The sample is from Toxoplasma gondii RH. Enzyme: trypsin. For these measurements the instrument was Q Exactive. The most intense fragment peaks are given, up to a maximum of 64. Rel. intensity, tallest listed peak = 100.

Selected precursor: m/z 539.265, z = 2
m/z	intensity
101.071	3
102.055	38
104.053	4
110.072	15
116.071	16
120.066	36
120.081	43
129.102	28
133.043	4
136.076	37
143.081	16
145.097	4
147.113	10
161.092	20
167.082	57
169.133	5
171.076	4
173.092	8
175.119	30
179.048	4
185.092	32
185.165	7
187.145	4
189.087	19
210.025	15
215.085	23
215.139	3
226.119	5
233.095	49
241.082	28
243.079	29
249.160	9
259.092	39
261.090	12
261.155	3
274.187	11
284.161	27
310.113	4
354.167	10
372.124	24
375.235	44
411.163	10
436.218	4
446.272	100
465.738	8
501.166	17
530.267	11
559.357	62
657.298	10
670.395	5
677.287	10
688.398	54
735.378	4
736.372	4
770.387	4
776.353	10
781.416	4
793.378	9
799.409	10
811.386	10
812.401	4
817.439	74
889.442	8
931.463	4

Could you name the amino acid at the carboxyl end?
Arginine [R].

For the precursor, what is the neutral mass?
1076.515 Da, from (m/z − 1.00728) × 2.

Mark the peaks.
175.12 -> y1+ +R, 274.19 -> y2+ +V, 375.24 -> y3+ +T, 446.27 -> y4+ +A, 559.36 -> y5+ +L, 688.40 -> y6+ +E, 817.44 -> y7+ +E, 261.09 -> b2+ +EM, 931.46 -> y8-NH3+, 465.74 -> y8-H2O++, 243.08 -> b2-H2O+, 372.12 -> b3-H2O+, 501.17 -> b4-H2O+, 102.06 -> a1+, 233.10 -> a2+, 145.10 -> internal AT-CO, 173.09 -> internal AT, 241.08 -> internal EE-H2O, 259.09 -> internal EE, 104.05 -> imm(M)

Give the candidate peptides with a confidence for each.
EMEELATVR
Chance of being right: 0.99
Could also be: none